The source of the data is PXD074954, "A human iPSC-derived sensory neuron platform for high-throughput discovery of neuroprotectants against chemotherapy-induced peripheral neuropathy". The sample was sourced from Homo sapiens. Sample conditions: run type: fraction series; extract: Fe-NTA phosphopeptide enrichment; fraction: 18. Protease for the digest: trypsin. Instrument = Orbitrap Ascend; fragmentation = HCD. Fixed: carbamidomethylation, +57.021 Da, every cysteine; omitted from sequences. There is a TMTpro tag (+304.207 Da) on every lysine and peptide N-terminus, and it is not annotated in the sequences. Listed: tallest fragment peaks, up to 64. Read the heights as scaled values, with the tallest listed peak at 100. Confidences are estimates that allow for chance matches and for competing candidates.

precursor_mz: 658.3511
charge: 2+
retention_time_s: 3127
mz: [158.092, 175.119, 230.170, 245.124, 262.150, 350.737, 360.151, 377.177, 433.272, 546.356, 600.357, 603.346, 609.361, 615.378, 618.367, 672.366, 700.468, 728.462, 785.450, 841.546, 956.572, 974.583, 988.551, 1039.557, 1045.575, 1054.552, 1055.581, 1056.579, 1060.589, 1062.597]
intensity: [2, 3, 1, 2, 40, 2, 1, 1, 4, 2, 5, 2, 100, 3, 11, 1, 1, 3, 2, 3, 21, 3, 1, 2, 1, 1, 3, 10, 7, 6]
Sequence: QLS[Phospho]LLDSR (prob. 0.99)
Cleavages seen: 6 of 7
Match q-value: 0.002
Species: Homo sapiens
Neutral mass: 1314.688 Da
Peak annotations: 158.092 [y(1)-NH3], 175.119 [y(1)], 245.124 [y(2)-NH3], 262.150 [y(2)], 360.151 [y(3)-NH3], 377.177 [y(3)], 433.272 [b(1)], 546.356 [b(2)], 603.346 [y(5)], 609.361 [prec-H3PO4++], 615.378 [b(3)-H3PO4], 672.366 [y(6)-H3PO4], 728.462 [b(4)-H3PO4], 785.450 [y(7)-H3PO4], 841.546 [b(5)-H3PO4], 956.572 [b(6)-H3PO4], 1054.552 [b(6)]